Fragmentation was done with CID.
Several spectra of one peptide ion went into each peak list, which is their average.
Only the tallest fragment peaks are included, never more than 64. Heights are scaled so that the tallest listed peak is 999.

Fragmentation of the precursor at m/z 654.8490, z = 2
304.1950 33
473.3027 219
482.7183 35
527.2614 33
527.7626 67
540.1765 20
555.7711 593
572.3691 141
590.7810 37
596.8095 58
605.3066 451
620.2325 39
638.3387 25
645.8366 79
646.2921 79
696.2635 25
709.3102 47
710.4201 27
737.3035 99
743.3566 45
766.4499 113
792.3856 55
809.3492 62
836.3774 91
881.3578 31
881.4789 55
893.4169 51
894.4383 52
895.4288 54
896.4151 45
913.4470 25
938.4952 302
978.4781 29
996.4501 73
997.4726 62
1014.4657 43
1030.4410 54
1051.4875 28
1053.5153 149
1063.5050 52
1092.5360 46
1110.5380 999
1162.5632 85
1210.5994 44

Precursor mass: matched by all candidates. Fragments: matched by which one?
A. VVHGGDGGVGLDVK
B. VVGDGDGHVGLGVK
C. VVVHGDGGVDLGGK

B.

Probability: 0.99
Peak annotations: {"473.3027": "y5", "527.2614": "y11^2+", "555.7711": "y12^2+", "572.3691": "y6", "605.3066": "y13^2+", "645.8366": "prec-H2O^2+", "709.3102": "a8", "737.3035": "b8", "766.4499": "y8", "836.3774": "b9", "881.4789": "y9", "938.4952": "y10", "1053.5153": "y11", "1063.5050": "b12", "1092.5360": "y12-H2O", "1110.5380": "y12", "1162.5632": "b13"}